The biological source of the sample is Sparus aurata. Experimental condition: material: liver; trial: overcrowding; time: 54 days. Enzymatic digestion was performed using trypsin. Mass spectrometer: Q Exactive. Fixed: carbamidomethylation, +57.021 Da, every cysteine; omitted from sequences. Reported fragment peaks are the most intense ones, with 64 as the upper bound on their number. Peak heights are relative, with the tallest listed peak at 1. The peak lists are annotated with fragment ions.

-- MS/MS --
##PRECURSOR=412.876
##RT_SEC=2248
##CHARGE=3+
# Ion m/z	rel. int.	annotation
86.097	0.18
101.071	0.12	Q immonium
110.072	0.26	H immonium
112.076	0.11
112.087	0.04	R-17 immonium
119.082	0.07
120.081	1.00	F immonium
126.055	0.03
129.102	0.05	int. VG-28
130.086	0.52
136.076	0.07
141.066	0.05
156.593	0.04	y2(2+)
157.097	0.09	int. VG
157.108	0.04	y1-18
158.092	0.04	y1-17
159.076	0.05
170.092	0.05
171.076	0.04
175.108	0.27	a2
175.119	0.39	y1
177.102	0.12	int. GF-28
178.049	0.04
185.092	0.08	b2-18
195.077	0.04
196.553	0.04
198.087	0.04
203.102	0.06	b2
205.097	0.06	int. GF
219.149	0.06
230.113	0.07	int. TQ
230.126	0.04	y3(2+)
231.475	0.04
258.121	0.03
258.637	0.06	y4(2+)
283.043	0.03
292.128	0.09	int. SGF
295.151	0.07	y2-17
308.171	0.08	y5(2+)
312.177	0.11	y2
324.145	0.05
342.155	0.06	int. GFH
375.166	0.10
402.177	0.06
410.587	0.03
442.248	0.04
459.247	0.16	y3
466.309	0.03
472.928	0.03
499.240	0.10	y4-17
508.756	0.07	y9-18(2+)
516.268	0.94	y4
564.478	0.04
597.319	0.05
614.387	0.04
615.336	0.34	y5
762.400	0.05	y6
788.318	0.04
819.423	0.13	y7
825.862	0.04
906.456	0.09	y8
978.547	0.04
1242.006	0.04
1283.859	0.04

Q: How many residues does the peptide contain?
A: Number of residues: 11.

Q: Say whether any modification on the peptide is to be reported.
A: None.

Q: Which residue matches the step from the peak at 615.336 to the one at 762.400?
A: With a residue mass of 147.068, phenylalanine (F) matches the gap of 147.064.

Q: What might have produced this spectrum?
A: TTQSGFVGFHR 99%